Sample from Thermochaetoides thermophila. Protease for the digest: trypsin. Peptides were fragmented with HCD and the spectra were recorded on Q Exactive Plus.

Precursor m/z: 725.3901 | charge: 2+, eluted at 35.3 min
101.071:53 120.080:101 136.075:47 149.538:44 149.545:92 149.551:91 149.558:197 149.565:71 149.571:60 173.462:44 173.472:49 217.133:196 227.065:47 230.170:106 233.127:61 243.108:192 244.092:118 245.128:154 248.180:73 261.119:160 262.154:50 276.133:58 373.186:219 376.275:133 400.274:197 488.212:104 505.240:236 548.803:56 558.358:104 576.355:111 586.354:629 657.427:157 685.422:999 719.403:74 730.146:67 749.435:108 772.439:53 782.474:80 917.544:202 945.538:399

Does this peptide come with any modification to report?
Yes, the peptide bears a TMT 6/10/11-plex tag on the N-terminus.

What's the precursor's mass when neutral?
Neutral mass = 2 × (m/z − 1.00728) = 1448.766 Da.

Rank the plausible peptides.
(tmt)-GLWVPYPFQN - confident, 99%

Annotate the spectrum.
101.071 = imm Q, 120.080 = imm F, 136.075 = imm Y, 217.133 = int PF-CO, 230.170 = tag ion, 243.108 = y2-H2O, 244.092 = y2-NH3, 245.128 = int PF, 261.119 = y2, 276.133 = int FQ, 373.186 = int PFQ, 400.274 = b2, 488.212 = y4-NH3, 505.240 = y4, 558.358 = a3, 586.354 = b3, 657.427 = a4, 685.422 = b4, 782.474 = b5, 917.544 = a6, 945.538 = b6

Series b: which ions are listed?
b2, b3, b4, b5 and b6.

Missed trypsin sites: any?
None.

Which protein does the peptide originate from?
UDP-galactopyranose mutase-like protein (CTHT_0002740, G0RZF1, Chaetomium thermophilum), residues 97 to 106.

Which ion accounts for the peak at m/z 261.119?
That's y2 at m/z 261.119, in other words the last 2 residues (QN), charge 1+.